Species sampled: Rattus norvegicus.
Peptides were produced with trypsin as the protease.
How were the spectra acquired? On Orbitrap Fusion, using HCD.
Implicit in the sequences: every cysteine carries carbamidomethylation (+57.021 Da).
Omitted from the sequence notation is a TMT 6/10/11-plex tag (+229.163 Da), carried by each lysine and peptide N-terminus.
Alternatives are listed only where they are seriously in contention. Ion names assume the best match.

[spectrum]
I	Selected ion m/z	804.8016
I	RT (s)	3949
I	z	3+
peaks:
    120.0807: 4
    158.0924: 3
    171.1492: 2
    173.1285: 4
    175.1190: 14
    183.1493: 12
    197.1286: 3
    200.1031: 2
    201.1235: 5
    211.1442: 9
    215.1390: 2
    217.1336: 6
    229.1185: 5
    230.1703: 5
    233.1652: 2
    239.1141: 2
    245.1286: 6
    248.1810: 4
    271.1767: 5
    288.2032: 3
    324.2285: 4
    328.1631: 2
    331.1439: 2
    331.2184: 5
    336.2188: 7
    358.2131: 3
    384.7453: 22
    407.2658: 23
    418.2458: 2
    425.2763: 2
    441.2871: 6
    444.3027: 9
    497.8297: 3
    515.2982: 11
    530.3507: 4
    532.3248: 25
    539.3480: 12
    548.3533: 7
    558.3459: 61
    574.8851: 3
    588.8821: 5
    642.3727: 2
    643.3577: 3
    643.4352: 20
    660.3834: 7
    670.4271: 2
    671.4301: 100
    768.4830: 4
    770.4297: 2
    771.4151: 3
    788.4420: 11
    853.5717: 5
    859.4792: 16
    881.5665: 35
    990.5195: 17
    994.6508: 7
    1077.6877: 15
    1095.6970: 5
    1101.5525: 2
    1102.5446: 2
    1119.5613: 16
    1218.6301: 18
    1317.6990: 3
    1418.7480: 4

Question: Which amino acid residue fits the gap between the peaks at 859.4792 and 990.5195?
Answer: It works out to 131.0403, which fits methionine (M) (residue mass 131.0405).

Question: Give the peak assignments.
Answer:
120.0807	Imm-F
158.0924	y(1)-NH3
173.1285	int(TV-CO)
175.1190	y(1)
183.1493	int(IP-CO)
197.1286	int(LT-H2O)
200.1031	int(AQ)
201.1235	int(TV)
211.1442	int(IP)
215.1390	int(LT)
217.1336	int(PF-CO)
229.1185	int(VE)
230.1703	cleaved tag
245.1286	int(PF)
271.1767	y(2)-NH3
288.2032	y(2)
324.2285	int(IPL)
328.1631	int(AQQ)
331.1439	int(MAQ)
331.2184	b(1)
358.2131	int(PFL)
418.2458	y(3)-NH3
425.2763	int(PLLT)
444.3027	b(2)
515.2982	y(4)-NH3
530.3507	a(3)
532.3248	y(4)
558.3459	b(3)
643.3577	y(5)-NH3
643.4352	a(4)
660.3834	y(5)
671.4301	b(4)
768.4830	b(5)
771.4151	y(6)-NH3
788.4420	y(6)
853.5717	a(6)
859.4792	y(7)
881.5665	b(6)
990.5195	y(8)
994.6508	b(7)
1077.6877	b(8)-H2O
1095.6970	b(8)
1101.5525	y(9)-H2O
1102.5446	y(9)-NH3
1119.5613	y(9)
1218.6301	y(10)
1317.6990	y(11)
1418.7480	y(12)

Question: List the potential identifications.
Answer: TINIPLLTVVEMAQQPFLR
Conf.: firm, 99%

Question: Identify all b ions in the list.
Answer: b1, b2, b3, b4, b5, b6, b7 and b8.

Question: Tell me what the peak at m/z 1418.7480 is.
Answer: m/z 1418.7480 is y(12): the last 12 residues (TVVEMAQQPFLR), charge 1+.

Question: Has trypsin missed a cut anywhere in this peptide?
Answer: None present.

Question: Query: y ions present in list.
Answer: y1, y2, y4, y5, y6, y7, y8, y9, y10, y11 and y12.